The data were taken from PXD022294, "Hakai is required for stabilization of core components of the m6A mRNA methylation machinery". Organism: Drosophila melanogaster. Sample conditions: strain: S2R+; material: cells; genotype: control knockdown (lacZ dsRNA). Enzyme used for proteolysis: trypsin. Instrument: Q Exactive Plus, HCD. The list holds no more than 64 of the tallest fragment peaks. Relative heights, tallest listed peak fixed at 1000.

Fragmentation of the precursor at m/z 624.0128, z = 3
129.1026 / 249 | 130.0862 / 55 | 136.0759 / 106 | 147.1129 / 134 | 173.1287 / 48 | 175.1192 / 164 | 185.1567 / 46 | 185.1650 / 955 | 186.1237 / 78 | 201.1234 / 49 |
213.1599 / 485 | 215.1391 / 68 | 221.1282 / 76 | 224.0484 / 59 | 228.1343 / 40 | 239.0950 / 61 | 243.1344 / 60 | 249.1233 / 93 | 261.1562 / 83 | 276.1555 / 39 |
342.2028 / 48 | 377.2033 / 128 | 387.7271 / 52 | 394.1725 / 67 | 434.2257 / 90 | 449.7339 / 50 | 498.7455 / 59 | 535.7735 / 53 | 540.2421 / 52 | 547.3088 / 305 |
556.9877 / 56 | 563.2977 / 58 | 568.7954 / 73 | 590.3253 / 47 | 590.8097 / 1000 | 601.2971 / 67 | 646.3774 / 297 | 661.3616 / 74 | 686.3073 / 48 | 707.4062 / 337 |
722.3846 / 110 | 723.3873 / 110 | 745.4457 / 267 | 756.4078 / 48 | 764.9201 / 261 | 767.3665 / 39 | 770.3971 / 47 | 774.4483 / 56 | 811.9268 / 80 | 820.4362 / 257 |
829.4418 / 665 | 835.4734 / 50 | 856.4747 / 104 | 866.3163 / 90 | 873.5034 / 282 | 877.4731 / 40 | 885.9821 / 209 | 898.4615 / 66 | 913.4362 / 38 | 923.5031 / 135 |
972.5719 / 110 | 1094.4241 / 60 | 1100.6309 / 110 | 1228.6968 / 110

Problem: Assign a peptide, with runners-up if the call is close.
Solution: VLEDGKQQVQVVGLTEK [very high, 99%]

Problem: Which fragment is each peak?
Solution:
185.1650,a(2)
829.4418,y(15)++
213.1599,b(2)
707.4062,y(13)++
547.3088,y(5)
646.3774,y(6)
873.5034,y(8)
745.4457,y(7)
764.9201,y(14)++
820.4362,y(15)-H2O++
129.1026,y(1)-H2O
885.9821,y(16)++
147.1129,y(1)
377.2033,y(3)
972.5719,y(9)
1100.6309,y(10)
1228.6968,y(11)
856.4747,y(8)-NH3
186.1237,GK internal
215.1391,LT internal
898.4615,b(8)
243.1344,LE internal
563.2977,b(10)++
130.0862,y(1)-NH3
449.7339,b(8)++
756.4078,y(14)-NH3++
342.2028,b(3)
770.3971,b(7)
228.1343,QV internal
877.4731,y(16)-NH3++
276.1555,y(2)

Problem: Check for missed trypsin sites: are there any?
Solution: 1, namely after K6.